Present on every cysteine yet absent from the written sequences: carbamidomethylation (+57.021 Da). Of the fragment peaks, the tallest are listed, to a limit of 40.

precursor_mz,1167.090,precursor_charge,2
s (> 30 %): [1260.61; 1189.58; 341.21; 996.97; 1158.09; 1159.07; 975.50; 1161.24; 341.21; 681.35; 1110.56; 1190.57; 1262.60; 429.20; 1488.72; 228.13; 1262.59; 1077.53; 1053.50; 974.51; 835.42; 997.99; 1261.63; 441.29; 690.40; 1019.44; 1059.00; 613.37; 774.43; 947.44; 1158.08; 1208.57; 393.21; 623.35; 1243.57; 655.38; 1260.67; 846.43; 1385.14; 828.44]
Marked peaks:
- 1189.58: y12
- 1260.61: y13 +A
- 1488.72: y15 +EV
- 947.44: y19 2+
- 996.97: y20 2+ +V
- 1053.50: y21 2+ +L
- 228.13: b2 +NI
- 341.21: b3 +L
- 974.51: b9
- 1243.57: y13-NH3
- 623.35: b6-H2O
- 681.35: b7-NH3
- 828.44: b8-NH3
- 1158.08: precursor-H2O 2+
Peptide matches:
1. NILVSNGFEVAGEAENTAEAVAK [90%]
Mods: none; Formula: C100H161N27O37; Calculated mass: 2332.1547 Da; Matched intensity: 40%; Observed mass: 2332.165 Da; Order taken from the database: N1-I2, S5-F8, G12-K23

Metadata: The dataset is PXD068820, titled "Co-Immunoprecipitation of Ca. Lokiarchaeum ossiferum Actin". This sample is of Candidatus Lokiarchaeum ossiferum origin. Digest: trypsin. Instrument = timsTOF HT.